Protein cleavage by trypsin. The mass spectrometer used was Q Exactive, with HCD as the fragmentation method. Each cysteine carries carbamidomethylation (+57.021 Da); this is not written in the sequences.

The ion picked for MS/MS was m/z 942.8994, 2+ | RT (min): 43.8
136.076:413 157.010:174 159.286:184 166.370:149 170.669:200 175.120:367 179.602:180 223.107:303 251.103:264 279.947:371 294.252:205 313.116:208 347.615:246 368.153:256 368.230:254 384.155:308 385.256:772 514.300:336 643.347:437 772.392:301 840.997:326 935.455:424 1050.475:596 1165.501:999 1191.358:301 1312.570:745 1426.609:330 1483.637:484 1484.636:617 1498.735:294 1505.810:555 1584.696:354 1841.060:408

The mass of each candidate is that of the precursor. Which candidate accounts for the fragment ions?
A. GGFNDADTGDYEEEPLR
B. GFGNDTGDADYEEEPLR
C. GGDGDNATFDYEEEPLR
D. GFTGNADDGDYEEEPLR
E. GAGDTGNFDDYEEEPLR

Answer: E

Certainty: 0.99
Annotated peaks: 175.120 y1, 385.256 y3, 514.300 y4, 643.347 y5, 772.392 y6, 935.455 y7, 1050.475 y8, 1165.501 y9, 1312.570 y10, 1426.609 y11, 1483.637 y12, 1584.696 y13, 368.230 y3-NH3, 384.155 b5-H2O, 136.076 imm(Y), 1484.636 y12 M+1